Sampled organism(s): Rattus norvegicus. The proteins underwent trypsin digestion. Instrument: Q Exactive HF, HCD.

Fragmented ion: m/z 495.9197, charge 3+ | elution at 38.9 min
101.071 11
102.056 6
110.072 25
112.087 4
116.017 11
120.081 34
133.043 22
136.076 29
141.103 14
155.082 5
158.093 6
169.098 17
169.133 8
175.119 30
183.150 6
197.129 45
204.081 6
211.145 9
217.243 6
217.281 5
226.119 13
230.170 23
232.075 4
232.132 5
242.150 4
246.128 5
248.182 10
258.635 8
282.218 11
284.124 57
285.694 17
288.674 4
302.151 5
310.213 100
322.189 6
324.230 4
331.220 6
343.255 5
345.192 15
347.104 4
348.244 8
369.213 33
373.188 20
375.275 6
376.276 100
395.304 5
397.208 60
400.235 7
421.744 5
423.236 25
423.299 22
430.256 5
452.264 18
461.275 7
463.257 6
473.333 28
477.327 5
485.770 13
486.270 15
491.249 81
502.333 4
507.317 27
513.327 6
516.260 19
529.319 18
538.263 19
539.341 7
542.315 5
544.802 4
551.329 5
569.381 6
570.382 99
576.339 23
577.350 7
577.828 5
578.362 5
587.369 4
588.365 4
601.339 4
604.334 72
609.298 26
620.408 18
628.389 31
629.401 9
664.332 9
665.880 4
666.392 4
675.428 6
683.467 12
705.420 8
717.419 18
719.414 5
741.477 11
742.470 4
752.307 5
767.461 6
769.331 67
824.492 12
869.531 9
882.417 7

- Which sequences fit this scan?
  [TMT6plex]-TC[Carbamidomethyl]LIC[Carbamidomethyl]ADTFR (very strong)

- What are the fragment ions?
  175.119 (y1); 322.189 (y2); 423.236 (y3); 538.263 (y4); 609.298 (y5); 769.331 (y6); 882.417 (y7); 331.220 (b1); 491.249 (b2); 604.334 (b3); 717.419 (b4); 158.093 (y1-NH3); 752.307 (y6-NH3); 463.257 (a2); 576.339 (a3); 347.104 (int(C[Carbamidomethyl]AD)); 112.087 (R-NH3 immonium); 120.081 (F immonium); 133.043 (C(cam) immonium); 230.170 (whole tag)

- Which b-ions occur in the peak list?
  b1, b2, b3 and b4.

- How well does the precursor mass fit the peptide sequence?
  With a calculated m/z of 495.9179, the error comes to +3.6 ppm.

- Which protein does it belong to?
  Signal recognition particle subunit SRP54 (Srp54, Q6AYB5), residues 132 to 141 (other genes whose proteins hold it: 1).

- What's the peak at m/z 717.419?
  The m/z 717.419 peak is b4, meaning the first 4 residues (TCLI), charge 1+.